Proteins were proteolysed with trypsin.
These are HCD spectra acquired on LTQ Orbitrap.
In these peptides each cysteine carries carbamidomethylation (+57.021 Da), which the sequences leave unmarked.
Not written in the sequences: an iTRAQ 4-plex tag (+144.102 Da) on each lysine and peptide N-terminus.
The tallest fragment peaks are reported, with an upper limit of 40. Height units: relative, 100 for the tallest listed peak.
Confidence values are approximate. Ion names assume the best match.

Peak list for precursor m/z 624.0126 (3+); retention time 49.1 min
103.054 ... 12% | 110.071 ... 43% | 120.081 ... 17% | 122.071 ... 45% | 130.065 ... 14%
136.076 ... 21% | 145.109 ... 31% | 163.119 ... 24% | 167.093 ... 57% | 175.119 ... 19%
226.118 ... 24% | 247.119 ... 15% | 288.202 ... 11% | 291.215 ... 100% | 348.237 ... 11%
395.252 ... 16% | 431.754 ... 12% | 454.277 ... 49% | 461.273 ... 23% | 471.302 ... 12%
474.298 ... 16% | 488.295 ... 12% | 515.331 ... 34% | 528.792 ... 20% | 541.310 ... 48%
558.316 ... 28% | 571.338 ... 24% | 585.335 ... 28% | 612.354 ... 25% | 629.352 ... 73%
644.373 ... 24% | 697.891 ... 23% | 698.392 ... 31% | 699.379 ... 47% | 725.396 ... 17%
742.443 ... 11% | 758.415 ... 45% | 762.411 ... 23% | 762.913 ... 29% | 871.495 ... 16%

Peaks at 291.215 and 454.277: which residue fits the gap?
The peaks are 163.062 apart, matching tyrosine (Y) with residue mass 163.063.

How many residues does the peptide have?
15 residues.

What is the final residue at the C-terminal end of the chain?
Lysine (K).

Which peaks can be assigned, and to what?
y1 291.215 | y2 454.277 | y3 541.310 | y5 699.379 | b2 395.252 | b3 558.316 | b4 629.352 | b5 742.443 | internal IYAI 461.273 | imm H 110.071 | imm Y 136.076 | cleaved tag 145.109

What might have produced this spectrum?
HIYAISSAALSASYK (secure, 99%)